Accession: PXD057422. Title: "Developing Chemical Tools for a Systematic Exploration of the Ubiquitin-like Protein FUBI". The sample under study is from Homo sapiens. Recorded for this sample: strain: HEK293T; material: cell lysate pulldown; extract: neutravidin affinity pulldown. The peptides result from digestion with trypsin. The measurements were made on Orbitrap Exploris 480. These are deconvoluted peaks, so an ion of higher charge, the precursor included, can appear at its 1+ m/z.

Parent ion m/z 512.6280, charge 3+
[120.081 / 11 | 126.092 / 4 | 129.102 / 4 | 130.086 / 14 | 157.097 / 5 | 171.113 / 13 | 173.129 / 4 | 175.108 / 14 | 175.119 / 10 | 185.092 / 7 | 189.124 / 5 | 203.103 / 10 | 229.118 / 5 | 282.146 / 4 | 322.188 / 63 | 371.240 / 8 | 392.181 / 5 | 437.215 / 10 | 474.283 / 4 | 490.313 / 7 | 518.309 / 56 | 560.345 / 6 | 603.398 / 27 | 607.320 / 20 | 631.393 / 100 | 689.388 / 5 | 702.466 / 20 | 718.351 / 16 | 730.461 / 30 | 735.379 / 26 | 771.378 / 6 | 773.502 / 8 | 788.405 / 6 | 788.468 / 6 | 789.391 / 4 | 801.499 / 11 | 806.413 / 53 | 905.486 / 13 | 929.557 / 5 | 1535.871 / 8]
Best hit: RLTFLVAQK(ac)DFR (prob. 0.90)
Elemental formula: C71H114N20O18
Matched intensity: 84%
Bond coverage: 9 of 11
Protein's organism: Homo sapiens
Neutral mass: 1534.862 Da
Ions assigned: 120.081 (imm F), 126.092 (imm K(ac)-NH3), 171.113 (internal-VA), 175.119 (y1), 322.188 (y2), 371.240 (b3), 437.215 (y3), 490.313 (a4), 518.309 (b4), 603.398 (a5), 607.320 (y4), 631.393 (b5), 702.466 (a6), 718.351 (y5-NH3), 730.461 (b6), 735.379 (y5), 773.502 (a7), 788.405 (y6-H2O), 789.391 (y6-NH3), 801.499 (b7), 806.413 (y6), 905.486 (y7), 929.557 (b8), 1535.871 (prec)